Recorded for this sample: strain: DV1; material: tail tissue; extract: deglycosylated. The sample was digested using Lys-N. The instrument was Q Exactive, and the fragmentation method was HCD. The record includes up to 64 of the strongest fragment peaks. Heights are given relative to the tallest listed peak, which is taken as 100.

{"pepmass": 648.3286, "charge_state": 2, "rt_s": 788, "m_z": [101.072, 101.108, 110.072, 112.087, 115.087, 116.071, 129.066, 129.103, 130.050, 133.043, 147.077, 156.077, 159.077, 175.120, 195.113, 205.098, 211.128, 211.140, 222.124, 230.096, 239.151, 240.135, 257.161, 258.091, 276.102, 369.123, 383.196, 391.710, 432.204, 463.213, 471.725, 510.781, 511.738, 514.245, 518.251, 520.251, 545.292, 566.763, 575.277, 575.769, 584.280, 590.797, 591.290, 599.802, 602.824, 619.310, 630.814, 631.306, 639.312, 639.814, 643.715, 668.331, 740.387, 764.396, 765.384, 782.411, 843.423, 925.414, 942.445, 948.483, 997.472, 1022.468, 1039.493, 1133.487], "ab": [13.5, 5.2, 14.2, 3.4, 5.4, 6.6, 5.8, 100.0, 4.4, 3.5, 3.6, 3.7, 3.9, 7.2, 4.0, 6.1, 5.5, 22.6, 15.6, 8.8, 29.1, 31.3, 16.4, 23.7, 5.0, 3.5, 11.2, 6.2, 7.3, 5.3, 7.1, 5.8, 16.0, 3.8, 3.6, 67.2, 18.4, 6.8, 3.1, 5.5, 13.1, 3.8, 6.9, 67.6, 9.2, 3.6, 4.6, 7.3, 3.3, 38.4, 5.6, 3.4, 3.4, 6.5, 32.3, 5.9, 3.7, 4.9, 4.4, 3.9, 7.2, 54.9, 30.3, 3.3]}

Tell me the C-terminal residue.
Proline, symbol P.

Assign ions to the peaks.
y8++ (520.251) | y8-NH3+ (1022.468) | p-NH3++ (639.814) | y6-NH3+ (765.384) | b2-NH3+ (240.135) | y8+ (1039.493) | b2-H2O+ (239.151) | y2-H2O+ (258.091) | b2+ (257.161) | y8-NH3++ (511.738) | imm(Q) (101.072) | y9++ (584.280) | y6-NH3++ (383.196) | y3+ (432.204) | y7++ (471.725) | y1+ (116.071) | internal-PC(+57.02)PPRR (764.396) | y6++ (391.710) | y6+ (782.411) | b8++ (510.781) | y9-NH3++ (575.769) | y7-NH3++ (463.213) | a1+ (101.108) | y2+ (276.102) | y7-NH3+ (925.414) | y7+ (942.445) | internal-PP (195.113) | b9++ (590.797) | b4+ (514.245) | imm(C(cam)) (133.043) | y5-NH3+ (668.331) | imm(R-NH3) (112.087)

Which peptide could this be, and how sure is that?
KQPC(+57.02)PPRRC(+57.02)P - 99%

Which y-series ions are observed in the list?
y1, y2, y3, y6, y7, y8 and y9.